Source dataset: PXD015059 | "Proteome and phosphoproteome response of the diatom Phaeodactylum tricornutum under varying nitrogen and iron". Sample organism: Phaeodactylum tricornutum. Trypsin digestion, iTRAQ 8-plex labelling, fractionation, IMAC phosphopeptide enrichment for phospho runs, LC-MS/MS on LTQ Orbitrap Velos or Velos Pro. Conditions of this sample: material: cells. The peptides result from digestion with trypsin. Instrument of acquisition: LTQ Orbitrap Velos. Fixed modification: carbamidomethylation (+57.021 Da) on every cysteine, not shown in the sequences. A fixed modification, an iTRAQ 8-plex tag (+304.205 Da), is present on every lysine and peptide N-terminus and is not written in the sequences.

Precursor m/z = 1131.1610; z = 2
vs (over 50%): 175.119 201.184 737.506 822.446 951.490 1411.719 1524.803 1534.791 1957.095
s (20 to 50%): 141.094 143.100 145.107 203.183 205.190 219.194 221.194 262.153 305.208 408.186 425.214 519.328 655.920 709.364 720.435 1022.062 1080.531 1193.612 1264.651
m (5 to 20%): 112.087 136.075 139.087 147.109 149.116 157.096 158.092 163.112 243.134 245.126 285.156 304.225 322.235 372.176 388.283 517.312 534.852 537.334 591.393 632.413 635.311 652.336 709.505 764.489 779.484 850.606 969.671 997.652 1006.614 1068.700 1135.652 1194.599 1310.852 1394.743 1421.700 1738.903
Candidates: {"KLFALEELGNIYSR": 0.99}
Modified residues: only the fixed ones
Formula: C90[13C]14H169N25[15N]2O28
Calculated mass: 2260.3041 Da
Matched intensity: 51%
Backbone bonds with an ion: 12 of 13
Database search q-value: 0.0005
Species: Phaeodactylum tricornutum
Observed mass: 2260.307 Da
Stretches of unproven order: N10-I11
Peak identities: 112.087 immonium R-17, 136.075 immonium Y, 158.092 y1-17, 175.119 y1, 243.134 internal LE, 245.126 y2-17, 262.153 y2, 285.156 internal LGN, 372.176 internal LEE, 408.186 y3-17, 425.214 y3, 635.311 y5-17, 652.336 y5, 709.364 y6, 720.435 b7^2+, 737.506 b1, 822.446 y7, 850.606 b2, 951.490 y8, 969.671 a3, 997.652 b3, 1068.700 b4, 1080.531 y9, 1193.612 y10, 1264.651 y11, 1411.719 y12, 1524.803 y13